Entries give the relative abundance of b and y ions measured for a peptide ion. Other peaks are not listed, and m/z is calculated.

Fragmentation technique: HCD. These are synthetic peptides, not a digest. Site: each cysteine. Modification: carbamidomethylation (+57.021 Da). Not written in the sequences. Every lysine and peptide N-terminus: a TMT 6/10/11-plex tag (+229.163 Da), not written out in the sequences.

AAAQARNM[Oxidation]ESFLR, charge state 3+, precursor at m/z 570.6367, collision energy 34
* 175.12 100 y1
* 301.21 15 b1
* 372.24 15 b2
* 399.74 23 b6^2
* 435.27 8 y3
* 443.28 69 b3
* 522.30 38 y4
* 530.28 15 b8^2
* 594.80 8 b9^2
* 638.32 15 b10^2
* 642.38 8 b5
* 651.35 15 y5
* 711.85 15 b11^2
* 768.40 8 b12^2

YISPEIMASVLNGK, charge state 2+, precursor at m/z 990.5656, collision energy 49
* 376.28 10 y1
* 393.23 100 b1
* 433.30 16 y2
* 506.32 31 b2
* 547.34 11 y3
* 593.35 20 b3
* 660.42 8 y4
* 690.40 1 b4
* 759.49 2 y5
* 819.45 18 b5
* 846.52 2 y6
* 917.56 1 y7
* 932.53 5 b6
* 1063.57 3 b7

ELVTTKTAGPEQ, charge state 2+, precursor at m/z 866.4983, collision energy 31
* 147.08 17 y1
* 359.21 53 b1
* 373.17 19 y3
* 430.19 14 y4
* 472.30 46 b2
* 501.23 8 y5
* 565.86 17 b6^2
* 571.37 38 b3
* 616.39 42 b7^2
* 651.91 62 b8^2
* 672.41 11 b4
* 680.42 48 b9^2
* 728.94 12 b10^2
* 793.46 100 b11^2
* 959.54 12 y7
* 1060.58 8 y8
* 1161.63 22 y9
* 1260.70 11 y10
* 1373.78 8 y11

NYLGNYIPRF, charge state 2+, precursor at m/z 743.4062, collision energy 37
* 166.09 1 y1
* 322.19 2 y2
* 344.21 47 b1
* 419.24 34 y3
* 507.28 42 b2
* 532.32 9 y4
* 620.36 29 b3
* 660.87 16 b9^2
* 677.38 24 b4
* 695.39 9 y5
* 791.42 100 b5
* 809.43 5 y6
* 866.45 32 y7
* 954.49 74 b6
* 979.54 25 y8
* 1067.57 29 b7
* 1142.60 25 y9
* 1164.63 4 b8